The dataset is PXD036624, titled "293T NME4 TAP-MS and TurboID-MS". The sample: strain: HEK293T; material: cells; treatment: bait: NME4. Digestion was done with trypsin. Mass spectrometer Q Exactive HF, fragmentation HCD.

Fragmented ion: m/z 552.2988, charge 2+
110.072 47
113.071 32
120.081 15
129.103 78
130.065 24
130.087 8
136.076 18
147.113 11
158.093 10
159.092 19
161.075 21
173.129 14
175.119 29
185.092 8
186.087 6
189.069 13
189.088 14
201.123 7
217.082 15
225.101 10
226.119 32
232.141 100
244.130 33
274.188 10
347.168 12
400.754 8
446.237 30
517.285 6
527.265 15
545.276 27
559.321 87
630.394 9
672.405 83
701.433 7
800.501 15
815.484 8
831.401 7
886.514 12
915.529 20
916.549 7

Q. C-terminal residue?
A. That is arginine (R).

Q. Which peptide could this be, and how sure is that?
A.
  GMDKLIVDGR: very strong

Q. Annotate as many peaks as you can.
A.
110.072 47 n/a
113.071 32 n/a
120.081 15 n/a
129.103 78 n/a
130.065 24 n/a
130.087 8 n/a
136.076 18 n/a
147.113 11 n/a
158.093 10 y1-NH3
159.092 19 n/a
161.075 21 a2
173.129 14 n/a
175.119 29 y1
185.092 8 n/a
186.087 6 n/a
189.069 13 b2
189.088 14 n/a
201.123 7 n/a
217.082 15 n/a
225.101 10 n/a
226.119 32 n/a
232.141 100 y2
244.130 33 internal DK
274.188 10 n/a
347.168 12 y3
400.754 8 y7 2+
446.237 30 y4
517.285 6 a5
527.265 15 b5-H2O
545.276 27 b5
559.321 87 y5
630.394 9 n/a
672.405 83 y6
701.433 7 n/a
800.501 15 y7
815.484 8 n/a
831.401 7 n/a
886.514 12 n/a
915.529 20 y8
916.549 7 n/a